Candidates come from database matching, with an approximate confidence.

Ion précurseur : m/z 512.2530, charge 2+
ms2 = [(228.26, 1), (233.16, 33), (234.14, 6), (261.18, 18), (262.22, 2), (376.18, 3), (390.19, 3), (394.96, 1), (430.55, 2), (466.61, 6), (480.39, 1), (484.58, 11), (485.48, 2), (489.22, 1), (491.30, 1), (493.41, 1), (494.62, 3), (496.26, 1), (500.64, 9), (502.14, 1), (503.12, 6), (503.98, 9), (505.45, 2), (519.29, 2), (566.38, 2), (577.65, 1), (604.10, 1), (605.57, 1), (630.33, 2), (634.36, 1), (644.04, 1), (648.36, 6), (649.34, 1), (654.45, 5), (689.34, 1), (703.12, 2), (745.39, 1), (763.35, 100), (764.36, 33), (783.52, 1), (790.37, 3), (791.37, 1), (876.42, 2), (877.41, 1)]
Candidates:
* FIDEEGVSK (99%)
Cleavages seen: 6 of 8
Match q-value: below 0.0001
Annotated peaks: 763.35 y7 | 233.16 a2 | 764.36 y7 13C | 261.18 b2 | 503.98 parent-NH3++ | 648.36 y6 | 234.14 y2 | 390.19 y4 | 376.18 b3 | 790.37 b7 | 519.29 y5 | 876.42 y8 | 649.34 y6 13C | 791.37 b7 13C

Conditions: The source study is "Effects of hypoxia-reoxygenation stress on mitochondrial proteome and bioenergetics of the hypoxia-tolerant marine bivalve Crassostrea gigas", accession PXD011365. Species sampled: Magallana gigas. Peptides were generated by digestion with trypsin. Fragments were measured at unit resolution, so match them within 0.5 m/z.